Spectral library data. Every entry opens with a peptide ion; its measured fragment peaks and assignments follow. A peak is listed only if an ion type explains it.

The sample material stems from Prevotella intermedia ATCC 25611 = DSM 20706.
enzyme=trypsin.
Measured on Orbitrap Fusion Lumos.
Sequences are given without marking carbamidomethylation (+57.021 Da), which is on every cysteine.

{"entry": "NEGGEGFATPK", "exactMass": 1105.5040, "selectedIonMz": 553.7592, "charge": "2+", "mass": [84.044, 84.081, 87.055, 102.055, 120.081, 129.103, 130.087, 147.114, 216.099, 226.084, 226.156, 227.068, 244.094, 244.167, 345.215, 416.253, 620.345, 806.410, 845.423, 863.432], "int": [0.070, 0.299, 0.153, 0.202, 0.090, 0.759, 0.099, 0.237, 0.594, 0.314, 0.091, 0.067, 0.488, 0.537, 0.138, 0.094, 0.305, 0.305, 0.106, 1.000], "ann": ["immonium E-H2O", "immonium K-NH3", "a1", "immonium E", "immonium F", "y1-H2O", "y1-NH3", "y1", "a2", "b2-H2O", "y2-H2O", "b2-NH3", "b2", "y2", "y3", "y4", "y6", "y8", "y9-H2O", "y9"]}
Confidence: confident